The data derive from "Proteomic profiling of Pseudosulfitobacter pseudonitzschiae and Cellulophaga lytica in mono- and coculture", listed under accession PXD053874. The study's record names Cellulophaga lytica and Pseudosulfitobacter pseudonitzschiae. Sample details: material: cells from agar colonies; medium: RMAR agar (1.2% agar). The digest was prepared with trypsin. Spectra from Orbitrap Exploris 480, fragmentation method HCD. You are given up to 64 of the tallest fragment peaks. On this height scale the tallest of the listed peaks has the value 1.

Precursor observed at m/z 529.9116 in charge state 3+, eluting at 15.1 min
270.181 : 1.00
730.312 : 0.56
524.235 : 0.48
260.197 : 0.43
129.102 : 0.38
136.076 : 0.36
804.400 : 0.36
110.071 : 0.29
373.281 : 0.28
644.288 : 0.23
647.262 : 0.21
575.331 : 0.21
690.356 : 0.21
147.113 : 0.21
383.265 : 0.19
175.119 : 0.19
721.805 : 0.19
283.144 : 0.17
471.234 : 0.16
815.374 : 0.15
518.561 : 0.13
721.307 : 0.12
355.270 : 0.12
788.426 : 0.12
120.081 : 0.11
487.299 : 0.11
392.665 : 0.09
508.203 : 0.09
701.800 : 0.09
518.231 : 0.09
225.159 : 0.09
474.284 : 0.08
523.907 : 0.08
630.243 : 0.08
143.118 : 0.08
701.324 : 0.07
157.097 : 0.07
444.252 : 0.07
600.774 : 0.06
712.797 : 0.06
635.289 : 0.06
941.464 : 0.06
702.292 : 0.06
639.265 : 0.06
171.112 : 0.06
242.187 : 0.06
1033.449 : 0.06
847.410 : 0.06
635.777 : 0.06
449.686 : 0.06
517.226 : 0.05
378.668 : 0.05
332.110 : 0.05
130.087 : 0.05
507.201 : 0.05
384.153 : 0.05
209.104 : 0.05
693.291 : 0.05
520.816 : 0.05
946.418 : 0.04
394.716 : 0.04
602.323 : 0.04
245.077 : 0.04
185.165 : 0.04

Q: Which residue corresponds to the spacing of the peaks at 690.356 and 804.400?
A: The spacing of 114.044 matches asparagine (N), whose residue mass is 114.043.

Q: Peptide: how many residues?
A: Number of residues: 14.

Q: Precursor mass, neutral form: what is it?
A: In daltons, 1586.713, from (m/z − 1.00728) × 3.

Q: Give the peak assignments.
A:
175.119  y1 +R
474.284  y3 +WL
575.331  y4 +T
690.356  y5 +D
804.400  y6 +N
941.464  y7 +H
471.234  y7^2
600.774  y10^2 +GSD
644.288  y11^2 +S
701.800  y12^2 +D
730.312  y13^2 +G
647.262  b7
392.665  b8^2 +H
449.686  b9^2 +N
507.201  b10^2 +D
635.289  y11-18^2
635.777  y11-17^2
693.291  y12-17^2
721.307  y13-18^2
721.805  y13-17^2
283.144  b3-18
630.243  b7-17
384.153  b8-17^2
523.907  precursor-18^3
524.235  precursor-17^3
110.071  imm(H)

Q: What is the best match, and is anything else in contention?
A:
#1 KGDSGSDHNDTWLR (prob. 0.99)

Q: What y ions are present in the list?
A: y1, y3, y4, y5, y6, y7, y10, y11, y12 and y13.

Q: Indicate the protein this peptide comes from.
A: Lipoprotein (Celly_1567, F0R9Q9, Cellulophaga lytica), residues 121 to 134.